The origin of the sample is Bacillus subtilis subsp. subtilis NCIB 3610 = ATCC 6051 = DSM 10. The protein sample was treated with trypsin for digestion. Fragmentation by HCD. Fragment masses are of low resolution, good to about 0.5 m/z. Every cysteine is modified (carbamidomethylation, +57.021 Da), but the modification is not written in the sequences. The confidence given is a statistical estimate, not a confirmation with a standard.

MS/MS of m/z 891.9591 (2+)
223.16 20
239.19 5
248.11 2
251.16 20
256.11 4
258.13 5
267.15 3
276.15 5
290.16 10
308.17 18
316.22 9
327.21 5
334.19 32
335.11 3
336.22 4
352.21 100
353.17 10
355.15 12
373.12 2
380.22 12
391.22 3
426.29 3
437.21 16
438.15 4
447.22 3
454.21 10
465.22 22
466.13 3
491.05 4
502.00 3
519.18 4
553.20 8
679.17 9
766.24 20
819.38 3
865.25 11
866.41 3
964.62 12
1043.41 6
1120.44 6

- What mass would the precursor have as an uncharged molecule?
  A neutral mass of 1781.904 Da follows from (m/z − 1.00728) × 2.

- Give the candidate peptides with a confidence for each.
  LTHLPTGVVVSCQDEK (0.99)

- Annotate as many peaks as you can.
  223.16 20 none
239.19 5 none
248.11 2 none
251.16 20 none
256.11 4 none
258.13 5 y2-H2O
267.15 3 none
276.15 5 y2
290.16 10 none
308.17 18 none
316.22 9 none
327.21 5 none
334.19 32 b3-H2O
335.11 3 none
336.22 4 none
352.21 100 b3
353.17 10 b3 iso1
355.15 12 none
373.12 2 y3-H2O
380.22 12 none
391.22 3 y3
426.29 3 none
437.21 16 a4
438.15 4 none
447.22 3 b4-H2O
454.21 10 none
465.22 22 b4
466.13 3 b4 iso1
491.05 4 none
502.00 3 none
519.18 4 y4
553.20 8 none
679.17 9 y5
766.24 20 y6
819.38 3 b8
865.25 11 y7
866.41 3 y7 iso1
964.62 12 none
1043.41 6 none
1120.44 6 y10

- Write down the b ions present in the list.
  b3, b4 and b8.